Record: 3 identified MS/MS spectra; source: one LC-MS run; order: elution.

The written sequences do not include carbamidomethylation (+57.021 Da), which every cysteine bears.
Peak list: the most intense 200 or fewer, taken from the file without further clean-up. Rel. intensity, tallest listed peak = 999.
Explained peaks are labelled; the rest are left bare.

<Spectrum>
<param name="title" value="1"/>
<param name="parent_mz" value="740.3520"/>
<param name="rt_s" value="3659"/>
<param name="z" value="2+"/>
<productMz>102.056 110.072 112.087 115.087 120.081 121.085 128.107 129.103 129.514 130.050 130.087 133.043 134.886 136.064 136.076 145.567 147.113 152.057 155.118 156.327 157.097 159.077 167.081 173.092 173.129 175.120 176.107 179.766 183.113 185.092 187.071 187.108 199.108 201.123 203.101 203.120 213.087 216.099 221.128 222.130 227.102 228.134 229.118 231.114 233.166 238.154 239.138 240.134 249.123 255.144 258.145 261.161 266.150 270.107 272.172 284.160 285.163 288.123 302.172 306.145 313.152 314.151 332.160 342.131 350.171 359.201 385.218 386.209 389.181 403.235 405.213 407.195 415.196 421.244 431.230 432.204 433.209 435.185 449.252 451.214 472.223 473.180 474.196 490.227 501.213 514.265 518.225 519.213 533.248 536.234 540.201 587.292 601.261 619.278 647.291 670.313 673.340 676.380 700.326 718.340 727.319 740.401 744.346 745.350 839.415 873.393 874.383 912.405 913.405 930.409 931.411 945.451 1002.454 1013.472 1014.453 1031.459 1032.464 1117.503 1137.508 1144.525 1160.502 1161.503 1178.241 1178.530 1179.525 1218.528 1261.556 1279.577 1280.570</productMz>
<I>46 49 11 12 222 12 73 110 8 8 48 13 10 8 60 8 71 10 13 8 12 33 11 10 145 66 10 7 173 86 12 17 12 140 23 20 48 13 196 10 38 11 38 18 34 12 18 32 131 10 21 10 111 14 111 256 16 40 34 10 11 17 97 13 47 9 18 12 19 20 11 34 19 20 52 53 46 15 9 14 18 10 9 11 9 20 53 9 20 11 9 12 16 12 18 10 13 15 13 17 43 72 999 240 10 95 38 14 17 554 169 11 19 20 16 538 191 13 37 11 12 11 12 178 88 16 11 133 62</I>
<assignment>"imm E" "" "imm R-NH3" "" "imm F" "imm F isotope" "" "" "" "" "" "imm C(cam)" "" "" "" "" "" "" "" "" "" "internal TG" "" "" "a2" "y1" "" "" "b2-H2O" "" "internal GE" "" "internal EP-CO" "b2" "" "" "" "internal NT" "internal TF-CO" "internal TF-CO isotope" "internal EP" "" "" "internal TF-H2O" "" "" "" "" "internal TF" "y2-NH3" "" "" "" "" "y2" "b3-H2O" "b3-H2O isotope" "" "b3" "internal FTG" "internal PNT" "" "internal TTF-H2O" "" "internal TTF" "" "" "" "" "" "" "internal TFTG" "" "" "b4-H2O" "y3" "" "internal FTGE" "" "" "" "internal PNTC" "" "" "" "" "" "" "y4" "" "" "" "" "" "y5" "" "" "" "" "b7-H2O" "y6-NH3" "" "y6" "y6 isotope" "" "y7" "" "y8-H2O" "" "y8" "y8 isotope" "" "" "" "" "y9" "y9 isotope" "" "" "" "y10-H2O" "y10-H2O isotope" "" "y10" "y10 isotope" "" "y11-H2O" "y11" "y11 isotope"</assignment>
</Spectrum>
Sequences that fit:
1) VTTFTGEPNTCPR [0.99]
Cleavages seen: 11 of 12 | Species: Homo sapiens | Order not fixed by the main ion series: V1-T2

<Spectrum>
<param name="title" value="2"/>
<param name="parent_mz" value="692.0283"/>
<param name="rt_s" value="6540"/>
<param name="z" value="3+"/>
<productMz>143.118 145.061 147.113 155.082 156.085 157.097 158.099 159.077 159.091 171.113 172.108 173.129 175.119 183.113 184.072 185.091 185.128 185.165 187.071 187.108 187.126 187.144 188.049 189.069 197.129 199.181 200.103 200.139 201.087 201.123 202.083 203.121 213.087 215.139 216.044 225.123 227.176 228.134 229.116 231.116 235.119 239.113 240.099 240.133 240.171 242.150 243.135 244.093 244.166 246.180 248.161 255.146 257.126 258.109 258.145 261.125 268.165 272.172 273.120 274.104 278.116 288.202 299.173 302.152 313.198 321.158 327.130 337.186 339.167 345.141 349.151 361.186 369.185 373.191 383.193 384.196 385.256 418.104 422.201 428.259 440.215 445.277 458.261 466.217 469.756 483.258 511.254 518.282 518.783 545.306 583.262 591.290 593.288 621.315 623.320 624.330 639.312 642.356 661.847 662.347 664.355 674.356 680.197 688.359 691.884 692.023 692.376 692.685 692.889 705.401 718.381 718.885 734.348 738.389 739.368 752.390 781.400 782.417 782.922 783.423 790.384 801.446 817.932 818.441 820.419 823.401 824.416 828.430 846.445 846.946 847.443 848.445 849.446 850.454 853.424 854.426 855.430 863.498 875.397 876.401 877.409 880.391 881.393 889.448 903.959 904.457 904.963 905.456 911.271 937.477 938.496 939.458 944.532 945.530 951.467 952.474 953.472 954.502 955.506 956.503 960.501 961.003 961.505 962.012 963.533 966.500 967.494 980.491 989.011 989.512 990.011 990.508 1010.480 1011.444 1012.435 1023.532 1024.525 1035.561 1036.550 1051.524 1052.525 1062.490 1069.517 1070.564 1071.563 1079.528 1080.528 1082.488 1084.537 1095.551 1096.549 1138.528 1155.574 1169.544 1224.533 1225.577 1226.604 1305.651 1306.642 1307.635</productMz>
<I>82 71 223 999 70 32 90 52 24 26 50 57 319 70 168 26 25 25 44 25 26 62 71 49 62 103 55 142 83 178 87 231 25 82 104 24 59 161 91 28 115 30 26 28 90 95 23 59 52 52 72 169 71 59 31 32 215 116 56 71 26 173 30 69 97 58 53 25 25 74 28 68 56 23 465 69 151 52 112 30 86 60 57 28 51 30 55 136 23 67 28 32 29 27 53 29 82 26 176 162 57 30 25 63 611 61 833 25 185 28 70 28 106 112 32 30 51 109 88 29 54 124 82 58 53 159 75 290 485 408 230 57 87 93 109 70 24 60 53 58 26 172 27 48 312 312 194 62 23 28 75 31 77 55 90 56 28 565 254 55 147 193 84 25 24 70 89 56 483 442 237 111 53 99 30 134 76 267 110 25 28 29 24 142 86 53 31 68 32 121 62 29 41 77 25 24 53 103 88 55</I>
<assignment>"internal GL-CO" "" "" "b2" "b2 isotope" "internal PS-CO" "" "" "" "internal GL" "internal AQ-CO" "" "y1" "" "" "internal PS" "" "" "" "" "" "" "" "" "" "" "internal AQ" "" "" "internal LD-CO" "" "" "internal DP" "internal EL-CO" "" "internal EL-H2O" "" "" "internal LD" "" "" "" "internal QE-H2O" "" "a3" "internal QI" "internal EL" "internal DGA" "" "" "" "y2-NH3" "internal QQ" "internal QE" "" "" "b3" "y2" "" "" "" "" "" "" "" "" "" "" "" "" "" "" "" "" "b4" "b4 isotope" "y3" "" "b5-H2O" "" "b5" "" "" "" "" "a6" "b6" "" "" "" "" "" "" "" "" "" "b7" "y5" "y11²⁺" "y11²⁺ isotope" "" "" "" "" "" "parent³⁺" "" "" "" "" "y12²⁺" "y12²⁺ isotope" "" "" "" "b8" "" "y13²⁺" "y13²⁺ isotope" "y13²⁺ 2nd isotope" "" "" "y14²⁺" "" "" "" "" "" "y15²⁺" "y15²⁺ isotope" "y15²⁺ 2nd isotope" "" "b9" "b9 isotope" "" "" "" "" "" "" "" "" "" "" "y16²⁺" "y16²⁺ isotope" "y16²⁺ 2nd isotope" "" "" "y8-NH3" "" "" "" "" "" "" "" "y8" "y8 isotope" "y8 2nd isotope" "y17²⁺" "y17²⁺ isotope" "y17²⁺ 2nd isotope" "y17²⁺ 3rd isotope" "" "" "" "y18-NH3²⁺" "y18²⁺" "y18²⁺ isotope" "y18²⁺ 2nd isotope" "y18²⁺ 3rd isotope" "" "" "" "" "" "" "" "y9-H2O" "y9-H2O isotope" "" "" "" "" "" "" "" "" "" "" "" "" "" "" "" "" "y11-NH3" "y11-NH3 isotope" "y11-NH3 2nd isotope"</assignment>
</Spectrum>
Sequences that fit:
1) PGLDGAQIPRDPSQQELPR [0.99]
Cleavages seen: 14 of 18 | Species: Homo sapiens | Order not fixed by the main ion series: R10-D11, P12-Q14, Q15-E16

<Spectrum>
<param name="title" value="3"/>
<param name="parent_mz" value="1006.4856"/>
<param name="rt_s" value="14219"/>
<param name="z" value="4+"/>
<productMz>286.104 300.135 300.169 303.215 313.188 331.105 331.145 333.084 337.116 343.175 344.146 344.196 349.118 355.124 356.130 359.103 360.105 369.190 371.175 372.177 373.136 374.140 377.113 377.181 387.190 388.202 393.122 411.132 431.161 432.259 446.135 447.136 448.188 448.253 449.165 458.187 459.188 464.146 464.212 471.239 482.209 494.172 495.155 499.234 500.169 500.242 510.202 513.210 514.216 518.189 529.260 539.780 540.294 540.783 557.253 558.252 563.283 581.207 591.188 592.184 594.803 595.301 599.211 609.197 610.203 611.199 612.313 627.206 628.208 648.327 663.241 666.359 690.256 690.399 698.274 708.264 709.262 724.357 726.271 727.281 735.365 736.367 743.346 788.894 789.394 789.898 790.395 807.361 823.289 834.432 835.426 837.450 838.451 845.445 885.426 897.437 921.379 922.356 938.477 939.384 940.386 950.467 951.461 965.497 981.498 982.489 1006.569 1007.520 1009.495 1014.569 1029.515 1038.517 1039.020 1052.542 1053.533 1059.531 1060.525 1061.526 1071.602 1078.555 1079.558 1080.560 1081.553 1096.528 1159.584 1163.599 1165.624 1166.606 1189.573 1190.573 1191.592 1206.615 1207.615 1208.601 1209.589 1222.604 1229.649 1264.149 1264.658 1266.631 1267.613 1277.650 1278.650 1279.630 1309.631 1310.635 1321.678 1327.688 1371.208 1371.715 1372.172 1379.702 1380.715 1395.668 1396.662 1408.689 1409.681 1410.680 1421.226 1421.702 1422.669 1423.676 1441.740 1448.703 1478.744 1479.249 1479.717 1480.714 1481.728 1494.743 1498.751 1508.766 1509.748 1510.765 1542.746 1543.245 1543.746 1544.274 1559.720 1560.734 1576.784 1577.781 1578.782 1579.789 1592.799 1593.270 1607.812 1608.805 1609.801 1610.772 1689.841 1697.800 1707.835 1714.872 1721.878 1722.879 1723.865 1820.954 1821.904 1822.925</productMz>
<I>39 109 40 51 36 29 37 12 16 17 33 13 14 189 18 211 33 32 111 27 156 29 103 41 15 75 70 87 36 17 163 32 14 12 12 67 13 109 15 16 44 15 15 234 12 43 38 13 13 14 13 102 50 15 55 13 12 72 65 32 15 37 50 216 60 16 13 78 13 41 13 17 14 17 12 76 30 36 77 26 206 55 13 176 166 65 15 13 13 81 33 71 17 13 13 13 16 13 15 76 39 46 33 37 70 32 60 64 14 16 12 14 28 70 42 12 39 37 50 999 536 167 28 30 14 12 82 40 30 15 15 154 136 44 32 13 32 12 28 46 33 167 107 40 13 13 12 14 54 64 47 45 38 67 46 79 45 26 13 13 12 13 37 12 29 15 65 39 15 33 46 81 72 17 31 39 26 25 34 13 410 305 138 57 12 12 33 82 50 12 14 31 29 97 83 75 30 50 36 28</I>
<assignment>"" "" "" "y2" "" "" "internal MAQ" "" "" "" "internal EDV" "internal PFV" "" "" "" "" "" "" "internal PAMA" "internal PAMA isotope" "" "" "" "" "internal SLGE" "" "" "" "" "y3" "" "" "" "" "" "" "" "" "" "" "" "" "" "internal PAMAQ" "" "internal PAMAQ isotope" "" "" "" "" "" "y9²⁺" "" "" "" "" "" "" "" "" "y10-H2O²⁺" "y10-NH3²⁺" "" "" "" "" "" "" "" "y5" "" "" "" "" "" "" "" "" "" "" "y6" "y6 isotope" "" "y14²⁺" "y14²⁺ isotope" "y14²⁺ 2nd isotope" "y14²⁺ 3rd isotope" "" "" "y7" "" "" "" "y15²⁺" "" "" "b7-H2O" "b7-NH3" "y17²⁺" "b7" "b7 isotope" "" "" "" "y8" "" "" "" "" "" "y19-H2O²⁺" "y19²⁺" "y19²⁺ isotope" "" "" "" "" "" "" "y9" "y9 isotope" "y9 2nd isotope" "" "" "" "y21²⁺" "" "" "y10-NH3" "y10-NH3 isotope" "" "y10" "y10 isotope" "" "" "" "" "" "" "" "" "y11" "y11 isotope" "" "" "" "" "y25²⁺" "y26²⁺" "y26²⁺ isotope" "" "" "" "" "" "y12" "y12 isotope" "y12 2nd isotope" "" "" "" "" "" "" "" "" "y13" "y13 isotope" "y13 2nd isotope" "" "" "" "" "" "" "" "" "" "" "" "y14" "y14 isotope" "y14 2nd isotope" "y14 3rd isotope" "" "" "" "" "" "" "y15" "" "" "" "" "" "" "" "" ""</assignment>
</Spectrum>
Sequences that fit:
1) [+43.0058]-SCGFCRKEDVSGAISHLSLGEIPAMAQPFVSSEERK [0.90]
Cleavages seen: 19 of 35 | Species: Homo sapiens | Order not fixed by the main ion series: S1-K7, E8-V10, G12-S15, H16-L17, S18-L19, G20-E21, S32-E33, R35-K36

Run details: Biological source: Homo sapiens. Sample details: material: cell line; strain: OVCAR3. Acquired with HCD fragmentation.